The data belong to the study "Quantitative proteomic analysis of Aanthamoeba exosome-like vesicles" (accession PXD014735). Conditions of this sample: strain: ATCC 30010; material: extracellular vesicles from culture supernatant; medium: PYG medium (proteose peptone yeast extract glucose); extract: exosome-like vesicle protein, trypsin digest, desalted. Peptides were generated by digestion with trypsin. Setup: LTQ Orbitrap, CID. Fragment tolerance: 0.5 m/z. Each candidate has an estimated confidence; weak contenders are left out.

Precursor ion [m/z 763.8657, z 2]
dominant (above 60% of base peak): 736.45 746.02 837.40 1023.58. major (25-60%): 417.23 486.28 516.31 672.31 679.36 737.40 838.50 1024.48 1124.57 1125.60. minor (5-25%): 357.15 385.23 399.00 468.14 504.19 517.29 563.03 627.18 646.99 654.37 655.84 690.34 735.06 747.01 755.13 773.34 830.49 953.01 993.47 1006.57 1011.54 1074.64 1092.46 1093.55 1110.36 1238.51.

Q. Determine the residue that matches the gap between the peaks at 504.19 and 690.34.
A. Peak-to-peak difference 186.15; matches tryptophan (W), residue mass 186.08.

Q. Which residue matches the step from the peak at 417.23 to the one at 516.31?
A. That is a gap of 99.08, so it matches valine (V) (residue mass 99.07).

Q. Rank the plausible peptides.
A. ESSVTWTGYVQNR
Match confidence: 0.99
Runners-up: none

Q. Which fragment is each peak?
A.
* 417.23 = y(3)
* 516.31 = y(4)
* 679.36 = y(5)
* 736.45 = y(6)
* 837.40 = y(7)
* 1023.58 = y(8)
* 1124.57 = y(9)
* 563.03 = y(9)^2
* 655.84 = y(11)^2
* 504.19 = b(5)
* 690.34 = b(6)
* 1011.54 = b(9)
* 1238.51 = b(11)
* 1006.57 = y(8)-NH3
* 646.99 = y(11)-H2O^2
* 385.23 = b(4)-H2O
* 486.28 = b(5)-H2O
* 672.31 = b(6)-H2O
* 773.34 = b(7)-H2O
* 993.47 = b(9)-H2O
* 1092.46 = b(10)-H2O
* 755.13 = prec-H2O^2
* 517.29 = y(4) 13C
* 737.40 = y(6) 13C
* 838.50 = y(7) 13C
* 1024.48 = y(8) 13C
* 1093.55 = b(10)-H2O 13C
* 1125.60 = y(9) 13C

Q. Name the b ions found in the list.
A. b5, b6, b9 and b11.

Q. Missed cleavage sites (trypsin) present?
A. It has none.